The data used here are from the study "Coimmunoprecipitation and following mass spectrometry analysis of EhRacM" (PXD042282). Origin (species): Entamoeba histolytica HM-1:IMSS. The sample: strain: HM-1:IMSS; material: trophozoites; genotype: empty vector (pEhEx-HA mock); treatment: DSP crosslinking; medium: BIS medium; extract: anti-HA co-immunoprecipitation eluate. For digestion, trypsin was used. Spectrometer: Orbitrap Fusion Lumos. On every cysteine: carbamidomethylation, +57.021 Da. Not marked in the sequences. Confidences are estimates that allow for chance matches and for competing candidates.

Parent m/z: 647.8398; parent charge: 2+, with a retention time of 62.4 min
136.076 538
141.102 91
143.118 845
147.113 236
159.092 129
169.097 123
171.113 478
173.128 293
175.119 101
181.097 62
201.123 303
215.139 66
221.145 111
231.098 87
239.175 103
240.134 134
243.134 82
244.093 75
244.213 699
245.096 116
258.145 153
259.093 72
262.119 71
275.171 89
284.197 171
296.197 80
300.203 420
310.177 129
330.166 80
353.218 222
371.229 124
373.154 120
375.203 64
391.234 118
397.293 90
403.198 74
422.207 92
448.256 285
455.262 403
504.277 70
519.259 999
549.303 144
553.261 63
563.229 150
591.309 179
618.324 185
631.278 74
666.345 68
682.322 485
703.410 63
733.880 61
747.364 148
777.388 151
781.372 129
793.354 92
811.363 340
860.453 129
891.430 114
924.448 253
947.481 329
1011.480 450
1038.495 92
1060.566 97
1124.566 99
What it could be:
1. GILSLEYPM[Oxidation]QK - 99%
Mass error: +0.9 ppm
Share of listed intensity explained: 64%
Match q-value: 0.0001
Organism: Entamoeba histolytica
Neutral mass: 1293.665 Da
Annotation:
- y1, 147.113
- y2, 275.171
- y3, 422.207
- y4, 519.259
- y5, 682.322
- y6, 811.363
- y7, 924.448
- y8, 1011.480
- y9, 1124.566
- b2, 171.113
- b3, 284.197
- b4, 371.229
- y2-NH3, 258.145
- y4-CH4SO, 455.262
- y5-CH4SO, 618.324
- y6-CH4SO, 747.364
- y6-H2O, 793.354
- y7-CH4SO, 860.453
- y8-CH4SO, 947.481
- y9-CH4SO, 1060.566
- b4-H2O, 353.218
- a2, 143.118
- internal LS-CO, 173.128
- internal LS, 201.123
- internal LE-CO, 215.139
- internal LE, 243.134
- internal PM[Oxidation], 245.096
- internal SLE, 330.166
- internal PM[Oxidation]Q, 373.154
- Y immonium, 136.076
Likely also present: EEFNWSEVTR [z=2] - y1 175.119, b2 259.093, y4 504.277, y5 591.309, y6 777.388, y7 891.430, y8 1038.495